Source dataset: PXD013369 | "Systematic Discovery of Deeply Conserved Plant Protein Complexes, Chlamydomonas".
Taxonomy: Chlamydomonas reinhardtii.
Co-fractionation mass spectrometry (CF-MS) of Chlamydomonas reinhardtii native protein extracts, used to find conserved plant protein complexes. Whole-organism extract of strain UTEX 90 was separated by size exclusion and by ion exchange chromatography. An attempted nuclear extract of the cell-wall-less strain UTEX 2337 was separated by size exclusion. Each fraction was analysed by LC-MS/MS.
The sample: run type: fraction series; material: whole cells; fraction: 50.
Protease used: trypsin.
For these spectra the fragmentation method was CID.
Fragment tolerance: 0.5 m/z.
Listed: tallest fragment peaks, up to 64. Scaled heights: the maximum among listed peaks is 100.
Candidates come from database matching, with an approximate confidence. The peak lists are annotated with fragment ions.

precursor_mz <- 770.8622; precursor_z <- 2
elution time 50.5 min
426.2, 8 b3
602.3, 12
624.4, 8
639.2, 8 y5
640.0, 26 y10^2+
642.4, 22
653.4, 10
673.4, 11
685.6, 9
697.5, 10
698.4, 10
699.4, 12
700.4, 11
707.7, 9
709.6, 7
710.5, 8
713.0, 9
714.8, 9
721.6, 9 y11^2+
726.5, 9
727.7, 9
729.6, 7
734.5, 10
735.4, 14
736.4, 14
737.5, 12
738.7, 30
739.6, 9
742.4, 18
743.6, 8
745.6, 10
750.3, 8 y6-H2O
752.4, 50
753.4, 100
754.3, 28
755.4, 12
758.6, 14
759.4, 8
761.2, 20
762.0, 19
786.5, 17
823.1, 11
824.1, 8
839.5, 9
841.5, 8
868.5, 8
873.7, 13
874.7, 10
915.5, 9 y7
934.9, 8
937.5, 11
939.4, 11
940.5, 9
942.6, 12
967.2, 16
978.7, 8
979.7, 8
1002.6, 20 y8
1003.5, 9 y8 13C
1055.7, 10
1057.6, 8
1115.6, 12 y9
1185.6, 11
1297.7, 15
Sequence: VYYLSM[Oxidation]EFLM[Oxidation]GR
Confidence: 90%
Other contenders: none
Precursor error: -0.2 ppm | Bonds covered: 6 of 11 | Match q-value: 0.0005 | Residues whose order the peaks leave open: M6-E7, F8-R12